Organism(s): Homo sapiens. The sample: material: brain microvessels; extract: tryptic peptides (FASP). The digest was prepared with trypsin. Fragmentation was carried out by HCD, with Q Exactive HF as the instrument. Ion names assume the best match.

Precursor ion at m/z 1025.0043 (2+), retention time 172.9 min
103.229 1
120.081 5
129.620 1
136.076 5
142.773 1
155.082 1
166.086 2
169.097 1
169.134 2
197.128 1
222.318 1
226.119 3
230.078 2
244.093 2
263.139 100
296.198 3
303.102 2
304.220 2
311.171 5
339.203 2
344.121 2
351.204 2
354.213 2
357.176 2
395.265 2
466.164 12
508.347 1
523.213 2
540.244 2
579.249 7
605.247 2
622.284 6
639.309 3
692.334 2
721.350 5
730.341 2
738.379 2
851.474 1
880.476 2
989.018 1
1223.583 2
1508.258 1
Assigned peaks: y1 166.086, y2 263.139, b2 230.078, b3 344.121, b5 540.244, b6 639.309, b7 738.379, b8 851.474, b11 1223.583, b5-NH3 523.213, b6-NH3 622.284, b7-NH3 721.350, int PV-CO 169.134, int PV 197.128, int EN 244.093, int PVV 296.198, int NPV 311.171, int LEN 357.176, int PVVV 395.265, int PVVVL 508.347, imm F 120.081, imm Y 136.076
Interpretation: DNNPVVVLENELMYGVPF (0.98)
PTMs: none | Molecular formula: C93H141N21O29S | Calculated monoisotopic mass: 2047.9925 Da | Explained intensity: 77% | Bond coverage: 9 of 17 | Taxon: Homo sapiens | Termini: one end was not made by the enzyme